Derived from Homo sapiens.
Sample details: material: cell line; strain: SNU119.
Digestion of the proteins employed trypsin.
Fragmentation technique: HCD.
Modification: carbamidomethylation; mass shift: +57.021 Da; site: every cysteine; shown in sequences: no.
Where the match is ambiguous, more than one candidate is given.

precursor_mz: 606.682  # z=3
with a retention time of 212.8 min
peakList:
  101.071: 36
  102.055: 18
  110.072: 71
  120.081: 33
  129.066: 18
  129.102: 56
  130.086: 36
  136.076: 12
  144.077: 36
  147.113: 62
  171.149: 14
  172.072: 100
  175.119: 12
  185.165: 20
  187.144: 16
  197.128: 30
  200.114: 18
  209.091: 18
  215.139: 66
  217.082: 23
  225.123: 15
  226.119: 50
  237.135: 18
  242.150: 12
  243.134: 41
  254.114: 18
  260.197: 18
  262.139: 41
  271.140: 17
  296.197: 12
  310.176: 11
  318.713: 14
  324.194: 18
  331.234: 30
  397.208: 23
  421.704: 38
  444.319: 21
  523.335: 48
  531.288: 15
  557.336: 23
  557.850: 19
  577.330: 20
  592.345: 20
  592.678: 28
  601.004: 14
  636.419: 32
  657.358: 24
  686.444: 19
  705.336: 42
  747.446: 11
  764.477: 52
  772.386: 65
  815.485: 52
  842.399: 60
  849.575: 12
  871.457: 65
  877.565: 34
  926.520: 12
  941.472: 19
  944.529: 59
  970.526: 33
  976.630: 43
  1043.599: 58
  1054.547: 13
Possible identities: {"[+43.0058]-RPLILQLVHVSQEDK": 0.99}
PTMs: carbamylation on the N-terminus; Chemical formula: C80H136N24O24; Explained intensity: 38%; Source protein: Dynamin-1-like protein (DNM1L, O00429); Location: 61-75; Taxon: Homo sapiens; Measured neutral mass: 1817.024 Da; Order taken from the database: P2-I4, V10-E13
Matched peaks:
101.07	immonium Q
102.06	immonium E
110.07	immonium H
129.10	y1-H2O
130.09	y1-NH3
147.11	y1
200.11	b1
262.14	y2
318.71	b5 2+
421.70	y7 2+
523.34	b4
601.00	precursor-NH3 3+
636.42	b5
705.34	y6
747.45	b6-NH3
764.48	b6
842.40	y7
877.57	b7
941.47	y8
976.63	b8
1054.55	y9